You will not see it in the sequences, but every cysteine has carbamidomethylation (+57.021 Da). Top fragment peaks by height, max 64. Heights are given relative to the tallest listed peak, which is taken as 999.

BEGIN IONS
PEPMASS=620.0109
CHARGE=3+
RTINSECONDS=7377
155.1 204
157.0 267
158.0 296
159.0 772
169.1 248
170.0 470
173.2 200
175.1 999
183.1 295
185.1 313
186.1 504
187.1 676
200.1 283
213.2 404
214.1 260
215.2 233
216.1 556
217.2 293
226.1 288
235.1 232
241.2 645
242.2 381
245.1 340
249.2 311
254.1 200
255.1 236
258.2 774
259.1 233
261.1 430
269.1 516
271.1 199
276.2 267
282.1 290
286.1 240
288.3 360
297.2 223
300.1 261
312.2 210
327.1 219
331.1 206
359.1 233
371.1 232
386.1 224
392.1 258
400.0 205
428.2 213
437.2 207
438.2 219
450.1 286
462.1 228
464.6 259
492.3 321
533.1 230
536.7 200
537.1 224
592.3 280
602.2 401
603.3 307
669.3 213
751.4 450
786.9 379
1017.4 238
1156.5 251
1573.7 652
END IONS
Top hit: WVASQITGEVTLELRR - 90%
Modified residues: none
Precursor error: +0.0 ppm
Matched intensity: 22%
Bonds covered: 6 of 15
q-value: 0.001
Protein: Argininosuccinate synthase (argG, Q8X9M0)
Protein positions: 351-366
Taxon: Escherichia coli
Residues whose order the peaks leave open: W1-V2, S4-I6, G8-L14
Fragment ions:
- y1-NH3+, 158.0
- imm W, 159.0
- y1+, 175.1
- a2+, 258.2
- b2+, 286.1
- y2+, 331.1
- y10+++, 392.1
- y9++, 537.1
- y13++, 751.4
- y14++, 786.9

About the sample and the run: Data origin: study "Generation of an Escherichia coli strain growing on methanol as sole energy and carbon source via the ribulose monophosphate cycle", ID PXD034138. The sample originates from Escherichia coli. Sample details: material: cells. Digestion: trypsin. The measurements were made on Orbitrap Fusion Lumos. The fragment scans are low resolution (about ±0.5 m/z).